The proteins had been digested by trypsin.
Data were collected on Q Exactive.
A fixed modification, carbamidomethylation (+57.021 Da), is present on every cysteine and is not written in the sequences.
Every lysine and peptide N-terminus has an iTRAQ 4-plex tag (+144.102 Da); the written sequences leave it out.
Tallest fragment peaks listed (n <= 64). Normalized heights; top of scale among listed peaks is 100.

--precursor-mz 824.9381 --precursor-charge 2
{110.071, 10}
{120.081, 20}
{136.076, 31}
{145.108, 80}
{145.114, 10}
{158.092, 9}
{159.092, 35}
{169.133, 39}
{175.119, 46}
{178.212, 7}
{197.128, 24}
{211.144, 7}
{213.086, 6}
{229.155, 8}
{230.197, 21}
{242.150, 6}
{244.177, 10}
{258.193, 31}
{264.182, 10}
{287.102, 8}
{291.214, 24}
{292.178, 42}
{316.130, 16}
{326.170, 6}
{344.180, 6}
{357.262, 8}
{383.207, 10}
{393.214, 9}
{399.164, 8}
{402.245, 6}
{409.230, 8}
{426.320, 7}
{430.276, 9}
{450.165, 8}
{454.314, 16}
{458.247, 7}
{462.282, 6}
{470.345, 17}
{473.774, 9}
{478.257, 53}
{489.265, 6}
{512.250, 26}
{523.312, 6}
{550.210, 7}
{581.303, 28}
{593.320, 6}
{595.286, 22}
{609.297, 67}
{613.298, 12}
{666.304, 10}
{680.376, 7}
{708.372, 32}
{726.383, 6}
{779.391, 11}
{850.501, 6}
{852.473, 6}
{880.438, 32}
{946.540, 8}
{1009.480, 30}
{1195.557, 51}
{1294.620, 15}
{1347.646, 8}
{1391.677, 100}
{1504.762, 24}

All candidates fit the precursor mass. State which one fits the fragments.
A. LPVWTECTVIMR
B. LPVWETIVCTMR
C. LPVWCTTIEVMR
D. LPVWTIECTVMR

Answer B: LPVWETIVCTMR.

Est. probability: 99%
Fragment ions:
y1 175.12
y5 666.30
y6 779.39
y7 880.44
y8 1009.48
y9 1195.56
y10 1294.62
y11 1391.68
b1 258.19
b3 454.31
y1-17 158.09
y4-17 550.21
b6-18 852.47
a1 230.20
a3 426.32
int ETI-18 326.17
int ETI 344.18
int PVW 383.21
int PVWE 512.25
int PVWET 613.30
int PVWETI 726.38
Imm-W 159.09
intact tag 145.11